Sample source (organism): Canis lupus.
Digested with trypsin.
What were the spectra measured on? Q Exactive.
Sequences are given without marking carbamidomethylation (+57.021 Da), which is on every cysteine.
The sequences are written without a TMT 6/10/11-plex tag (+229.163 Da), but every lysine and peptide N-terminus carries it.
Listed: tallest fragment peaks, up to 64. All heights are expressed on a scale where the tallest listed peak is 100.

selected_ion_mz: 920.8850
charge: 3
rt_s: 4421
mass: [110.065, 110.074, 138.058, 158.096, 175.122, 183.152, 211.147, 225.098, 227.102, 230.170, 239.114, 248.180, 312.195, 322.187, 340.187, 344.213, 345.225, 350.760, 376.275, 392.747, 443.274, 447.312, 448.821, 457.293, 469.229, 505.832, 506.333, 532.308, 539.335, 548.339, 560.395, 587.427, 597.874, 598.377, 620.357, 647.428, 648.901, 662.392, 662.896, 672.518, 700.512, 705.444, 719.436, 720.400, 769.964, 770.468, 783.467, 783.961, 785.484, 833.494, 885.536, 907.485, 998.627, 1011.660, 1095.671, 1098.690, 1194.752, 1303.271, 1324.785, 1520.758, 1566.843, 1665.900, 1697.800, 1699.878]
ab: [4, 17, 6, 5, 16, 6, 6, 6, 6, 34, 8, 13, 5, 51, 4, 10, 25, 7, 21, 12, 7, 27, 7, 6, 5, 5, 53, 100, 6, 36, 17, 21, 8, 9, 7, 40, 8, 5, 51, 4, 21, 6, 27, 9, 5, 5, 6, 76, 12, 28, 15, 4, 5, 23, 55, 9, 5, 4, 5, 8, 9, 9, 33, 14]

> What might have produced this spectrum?
KIPVDSPELEVPLTHSIAK
Confidence: near certain

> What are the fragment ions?
225.098 → internal-HS
227.102 → internal-PE
230.170 → intact tag
239.114 → internal-TH
340.187 → internal-PEL
350.760 → b2++
376.275 → y1
392.747 → y5++
443.274 → y6++
447.312 → y2
448.821 → b4++
469.229 → internal-PELE
506.333 → b5++
539.335 → y8-H2O++
548.339 → y8++
560.395 → y3
587.427 → b1
597.874 → y9++
598.377 → b7++
647.428 → y4
662.392 → y10++
662.896 → b8++
672.518 → a2
700.512 → b2
719.436 → b9++
783.961 → b10++
833.494 → b11++
885.536 → y6
998.627 → y7
1011.660 → b5
1095.671 → y8
1098.690 → b6
1324.785 → b8

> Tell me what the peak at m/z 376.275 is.
The signal at m/z 376.275 is annotated y1: the last residue (K), charge 1+.